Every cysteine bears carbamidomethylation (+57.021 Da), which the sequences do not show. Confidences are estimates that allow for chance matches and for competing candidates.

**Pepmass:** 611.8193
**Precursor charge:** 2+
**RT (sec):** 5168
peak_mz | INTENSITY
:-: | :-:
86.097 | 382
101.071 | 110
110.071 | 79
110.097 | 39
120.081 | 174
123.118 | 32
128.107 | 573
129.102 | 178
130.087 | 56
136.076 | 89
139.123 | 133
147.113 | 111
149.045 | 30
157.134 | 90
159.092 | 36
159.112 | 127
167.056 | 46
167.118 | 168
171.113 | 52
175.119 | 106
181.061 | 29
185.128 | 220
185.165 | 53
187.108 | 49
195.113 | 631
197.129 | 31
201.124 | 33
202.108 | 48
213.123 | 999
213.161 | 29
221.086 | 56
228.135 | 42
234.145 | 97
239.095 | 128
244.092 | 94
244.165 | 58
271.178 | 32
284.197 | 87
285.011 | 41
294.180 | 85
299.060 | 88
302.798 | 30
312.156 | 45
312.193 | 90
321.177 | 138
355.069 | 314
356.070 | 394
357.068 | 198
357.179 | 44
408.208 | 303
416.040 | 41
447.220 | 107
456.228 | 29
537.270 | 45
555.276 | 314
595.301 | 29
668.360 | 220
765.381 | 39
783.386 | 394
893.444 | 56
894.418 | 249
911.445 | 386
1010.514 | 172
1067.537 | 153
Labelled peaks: 147.113 [y1 +K], 234.145 [y2 +S], 321.177 [y3 +S], 408.208 [y4 +S], 783.386 [y7 +DLF], 911.445 [y8 +Q], 456.228 [y8^2], 1010.514 [y9 +V], 1067.537 [y10 +G], 213.123 [b2 +[Acetyl]-LG], 312.193 [b3 +V], 555.276 [b5 +QD], 668.360 [b6 +L], 129.102 [y1-H2O], 130.087 [y1-NH3], 765.381 [y7-H2O], 893.444 [y8-H2O], 894.418 [y8-NH3], 447.220 [y8-H2O^2], 195.113 [b2-H2O], 294.180 [b3-H2O], 537.270 [b5-H2O], 128.107 [a1], 185.128 [a2], 284.197 [a3], 228.135 [internal-VQ], 244.092 [internal-QD], 357.179 [internal-QDL], 86.097 [immonium L/I], 101.071 [immonium Q], 120.081 [immonium F]
Candidates, best first:
1) [Acetyl]-LGVQDLFSSSK (80%)
2) anything else (20%)
Neutral mass: 1221.624 Da

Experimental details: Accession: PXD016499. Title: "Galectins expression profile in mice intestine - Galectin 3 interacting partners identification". Sample species: Mus musculus. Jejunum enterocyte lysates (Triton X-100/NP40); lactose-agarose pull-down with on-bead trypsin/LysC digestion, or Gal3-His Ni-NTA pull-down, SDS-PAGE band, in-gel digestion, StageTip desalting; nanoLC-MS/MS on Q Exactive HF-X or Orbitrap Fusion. Protein cleavage by trypsin. Fragmentation was done with HCD.